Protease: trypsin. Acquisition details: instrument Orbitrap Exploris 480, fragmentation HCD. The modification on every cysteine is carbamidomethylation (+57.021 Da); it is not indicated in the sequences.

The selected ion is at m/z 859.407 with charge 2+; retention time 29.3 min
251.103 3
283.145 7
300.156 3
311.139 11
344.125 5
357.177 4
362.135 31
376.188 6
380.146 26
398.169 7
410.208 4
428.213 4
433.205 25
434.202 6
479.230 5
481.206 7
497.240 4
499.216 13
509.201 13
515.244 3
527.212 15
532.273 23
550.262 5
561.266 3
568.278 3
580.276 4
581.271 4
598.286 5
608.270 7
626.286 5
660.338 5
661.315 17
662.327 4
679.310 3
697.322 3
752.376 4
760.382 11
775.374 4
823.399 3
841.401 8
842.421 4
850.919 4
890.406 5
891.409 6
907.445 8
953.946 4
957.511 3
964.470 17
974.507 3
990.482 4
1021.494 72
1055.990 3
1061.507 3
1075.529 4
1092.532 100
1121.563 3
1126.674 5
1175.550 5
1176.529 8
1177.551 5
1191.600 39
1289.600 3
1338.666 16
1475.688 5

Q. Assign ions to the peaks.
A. y3 at 376.188, y4 at 433.205, y5 at 532.273, y6 at 661.315, y7 at 760.382, y8 at 907.445, y9 at 964.470, y10 at 1021.494, y11 at 1092.532, y12 at 1191.600, y13 at 1338.666, b3 at 380.146, b4 at 527.212, b5 at 626.286, b6 at 697.322, y5-NH3 at 515.244, b3-H2O at 362.135, b4-H2O at 509.201, b5-H2O at 608.270, b6-H2O at 679.310, a4 at 499.216, a5 at 598.286, internal SY at 251.103, internal YF-CO at 283.145, internal YF at 311.139, internal SYF at 398.169, internal YFV at 410.208, internal SYFV at 497.240

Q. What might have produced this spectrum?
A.
1. ESYFVAGGFVEVGNDK, probability 99%

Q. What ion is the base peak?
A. mz=1092.532; ion=y11; description=the last 11 residues (AGGFVEVGNDK), charge 1+